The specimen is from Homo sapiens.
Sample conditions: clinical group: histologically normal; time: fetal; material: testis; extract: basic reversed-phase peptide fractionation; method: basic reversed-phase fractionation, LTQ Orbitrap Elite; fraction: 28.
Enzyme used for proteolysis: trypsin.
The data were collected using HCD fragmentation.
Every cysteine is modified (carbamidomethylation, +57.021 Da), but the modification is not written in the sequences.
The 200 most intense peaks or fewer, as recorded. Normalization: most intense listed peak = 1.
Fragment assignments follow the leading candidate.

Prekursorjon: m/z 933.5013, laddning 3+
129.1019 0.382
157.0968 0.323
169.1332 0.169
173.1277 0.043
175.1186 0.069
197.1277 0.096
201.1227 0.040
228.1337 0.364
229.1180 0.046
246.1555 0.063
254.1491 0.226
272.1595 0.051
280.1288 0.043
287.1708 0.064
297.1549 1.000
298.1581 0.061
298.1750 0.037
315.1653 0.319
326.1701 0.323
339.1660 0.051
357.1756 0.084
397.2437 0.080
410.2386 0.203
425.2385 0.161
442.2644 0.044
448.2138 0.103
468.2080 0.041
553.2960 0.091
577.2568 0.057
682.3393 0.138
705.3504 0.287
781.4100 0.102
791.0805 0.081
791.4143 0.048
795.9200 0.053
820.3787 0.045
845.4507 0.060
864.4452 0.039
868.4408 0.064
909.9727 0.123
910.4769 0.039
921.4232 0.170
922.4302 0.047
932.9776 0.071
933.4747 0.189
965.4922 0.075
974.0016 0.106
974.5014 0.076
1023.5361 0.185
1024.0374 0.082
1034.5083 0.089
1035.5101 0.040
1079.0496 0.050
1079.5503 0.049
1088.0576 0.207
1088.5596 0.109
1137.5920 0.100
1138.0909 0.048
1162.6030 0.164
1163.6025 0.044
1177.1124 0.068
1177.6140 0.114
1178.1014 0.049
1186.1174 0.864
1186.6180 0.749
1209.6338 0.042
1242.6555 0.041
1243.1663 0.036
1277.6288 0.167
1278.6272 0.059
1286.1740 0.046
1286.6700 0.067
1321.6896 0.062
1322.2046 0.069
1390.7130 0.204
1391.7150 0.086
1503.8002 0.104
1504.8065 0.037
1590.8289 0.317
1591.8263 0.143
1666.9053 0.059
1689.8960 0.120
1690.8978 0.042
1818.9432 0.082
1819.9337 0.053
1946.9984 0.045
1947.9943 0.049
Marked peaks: 175.1186 y1, 448.2138 y4, 577.2568 y5, 705.3504 y6, 820.3787 y7, 921.4232 y8, 1034.5083 y9, 1162.6030 y10, 1277.6288 y11, 1390.7130 y12, 1503.8002 y13, 1590.8289 y14, 795.9200 y14^2+, 1689.8960 y15, 845.4507 y15^2+, 1818.9432 y16, 909.9727 y16^2+, 1946.9984 y17, 974.0016 y17^2+, 1023.5361 y18^2+, 1088.0576 y19^2+, 1137.5920 y20^2+, 1186.1174 y21^2+, 1242.6555 y22^2+, 1286.1740 y23^2+, 1321.6896 y24^2+, 157.0968 b1, 228.1337 b2, 315.1653 b3, 280.1288 y5-H2O^2+, 965.4922 y17-NH3^2+, 1079.0496 y19-H2O^2+, 1177.1124 y21-H2O^2+, 1177.6140 y21-NH3^2+, 297.1549 b3-H2O, 410.2386 b4-H2O, 129.1019 a1, 287.1708 a3, 169.1332 internal PV-CO, 173.1277 internal SL-CO, 197.1277 internal PV, 201.1227 internal SL, 229.1180 internal VE, 254.1491 internal ASL-H2O, 272.1595 internal ASL, 298.1750 internal SLP, 326.1701 internal PVE, 339.1660 internal EVQ-H2O, 357.1756 internal EVQ, 397.2437 internal SLPV, 425.2385 internal PVEV, 553.2960 internal PVEVQ, 682.3393 internal PVEVQE, 298.1581 b3-H2O isotope, 910.4769 y16^2+ isotope, 922.4302 y8 isotope, 974.5014 y17^2+ isotope, 1024.0374 y18^2+ isotope, 1035.5101 y9 isotope, 1079.5503 y19-H2O^2+ isotope, 1088.5596 y19^2+ isotope, 1138.0909 y20^2+ isotope, 1163.6025 y10 isotope, 1186.6180 y21^2+ isotope, 1243.1663 y22^2+ isotope, 1278.6272 y11 isotope, 1286.6700 y23^2+ isotope, 1391.7150 y12 isotope, 1504.8065 y13 isotope, 1591.8263 y14 isotope, 1690.8978 y15 isotope, 1819.9337 y16 isotope, 1947.9943 y17 isotope
Peptide call: [+43.0058]-IASLPVEVQEVSLLDKITDKESGER (confidence 99%)
Mods: carbamylation on the N-terminus
Molecular formula: C120H204N32O44
Monoisotopic mass: 2797.4709 Da
Bond coverage: 22 of 24
From protein: Regulation of nuclear pre-mRNA domain-containing protein 1A (RPRD1A, Q96P16)
Organism: Homo sapiens
Precursor neutral mass: 2797.482 Da